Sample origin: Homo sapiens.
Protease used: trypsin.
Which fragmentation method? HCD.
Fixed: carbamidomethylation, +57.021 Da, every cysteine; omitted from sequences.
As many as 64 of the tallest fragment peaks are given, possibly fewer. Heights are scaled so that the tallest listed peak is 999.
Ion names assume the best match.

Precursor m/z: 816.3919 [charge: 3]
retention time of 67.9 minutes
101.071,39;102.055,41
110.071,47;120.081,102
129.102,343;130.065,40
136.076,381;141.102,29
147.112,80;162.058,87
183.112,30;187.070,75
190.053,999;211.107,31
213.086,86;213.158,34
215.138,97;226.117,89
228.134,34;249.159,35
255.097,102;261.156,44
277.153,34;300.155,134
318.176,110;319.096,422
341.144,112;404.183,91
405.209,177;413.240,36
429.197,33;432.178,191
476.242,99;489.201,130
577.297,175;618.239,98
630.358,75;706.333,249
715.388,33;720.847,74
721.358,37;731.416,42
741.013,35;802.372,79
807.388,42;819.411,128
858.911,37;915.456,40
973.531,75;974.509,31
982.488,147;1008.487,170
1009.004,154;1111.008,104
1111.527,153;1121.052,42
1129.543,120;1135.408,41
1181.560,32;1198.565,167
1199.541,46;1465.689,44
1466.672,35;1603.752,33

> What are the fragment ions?
immonium E at 102.055, y1-18 at 129.102, immonium Y at 136.076, y1 at 147.112, a1 at 162.058, int. GE at 187.070, b1 at 190.053, int. LY-28 at 249.159, b2-64 at 255.097, y2 at 261.156, int. LY at 277.153, int. ELG at 300.155, y3 at 318.176, b2 at 319.096, a3 at 404.183, y4 at 405.209, int. LGEL at 413.240, int. ELGE at 429.197, b3 at 432.178, y5 at 476.242, b4 at 489.201, y6 at 577.297, b5 at 618.239, y7 at 706.333, y13^2 at 720.847, y14^2 at 802.372, y8 at 819.411, y15^2 at 858.911, y16^2 at 915.456, y9 at 982.488, y18^2 at 1008.487, y10 at 1111.527, y20-17^2 at 1121.052, y20^2 at 1129.543, y11 at 1198.565, b12 at 1465.689, y14 at 1603.752

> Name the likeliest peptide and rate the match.
(ac)-M(ox)ELGELLYNKSEYIETASGNK
Estimated confidence: 99%
Close rivals: -

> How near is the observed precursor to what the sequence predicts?
The m/z should be 816.3931 in theory, so the error is -1.4 ppm.

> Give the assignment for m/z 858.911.
That peak, m/z 858.911, is y15^2: the last 15 residues (LYNKSEYIETASGNK), charge 2+.

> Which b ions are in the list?
b1, b2, b3, b4, b5 and b12.

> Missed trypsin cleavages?
Yes; the enzyme missed 1, after K10.